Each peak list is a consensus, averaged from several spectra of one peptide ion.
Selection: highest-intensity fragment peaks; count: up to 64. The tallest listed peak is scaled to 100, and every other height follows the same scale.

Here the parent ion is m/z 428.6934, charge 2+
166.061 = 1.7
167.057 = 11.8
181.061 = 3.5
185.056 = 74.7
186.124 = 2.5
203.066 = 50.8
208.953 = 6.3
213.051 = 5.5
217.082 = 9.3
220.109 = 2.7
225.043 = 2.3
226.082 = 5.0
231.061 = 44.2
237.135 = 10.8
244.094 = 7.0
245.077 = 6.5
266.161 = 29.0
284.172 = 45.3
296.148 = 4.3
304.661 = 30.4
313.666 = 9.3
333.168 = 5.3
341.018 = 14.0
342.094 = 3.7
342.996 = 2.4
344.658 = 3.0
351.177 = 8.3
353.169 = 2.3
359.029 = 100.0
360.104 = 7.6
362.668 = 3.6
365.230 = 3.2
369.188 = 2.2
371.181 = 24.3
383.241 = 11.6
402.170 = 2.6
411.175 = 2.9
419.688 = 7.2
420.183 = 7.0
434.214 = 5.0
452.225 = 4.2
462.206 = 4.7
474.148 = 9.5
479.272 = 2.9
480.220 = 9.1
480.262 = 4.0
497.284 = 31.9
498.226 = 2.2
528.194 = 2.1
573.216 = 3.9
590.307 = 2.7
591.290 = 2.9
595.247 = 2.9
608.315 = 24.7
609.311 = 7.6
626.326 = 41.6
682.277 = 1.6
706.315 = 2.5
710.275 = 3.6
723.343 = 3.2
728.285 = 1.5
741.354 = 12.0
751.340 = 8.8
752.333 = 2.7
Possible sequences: {"DDENVHK": "near certain"}
Modifications: none | Share of listed intensity explained: 63% | Order not fixed by the main ion series: none
Fragment assignments:
284.172 y(2)+
383.241 y(3)+
497.284 y(4)+
626.326 y(5)+
313.666 y(5)++
741.354 y(6)+
371.181 y(6)++
231.061 b(2)+
360.104 b(3)+
474.148 b(4)+
573.216 b(5)+
710.275 b(6)+
266.161 y(2)-H2O+
365.230 y(3)-H2O+
479.272 y(4)-H2O+
480.262 y(4)-NH3+
608.315 y(5)-H2O+
304.661 y(5)-H2O++
723.343 y(6)-H2O+
362.668 y(6)-NH3++
213.051 b(2)-H2O+
342.094 b(3)-H2O+
203.066 a(2)+
682.277 a(6)+
419.688 parent-H2O++
420.183 parent-NH3++
217.082 internal DE-CO
226.082 internal EN-H2O
237.135 internal VH
244.094 internal EN
245.077 internal DE
351.177 internal NVH
480.220 internal ENVH
609.311 y(5)-H2O+ isotope

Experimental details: The sample is from Escherichia coli. Peptide fragmentation: HCD.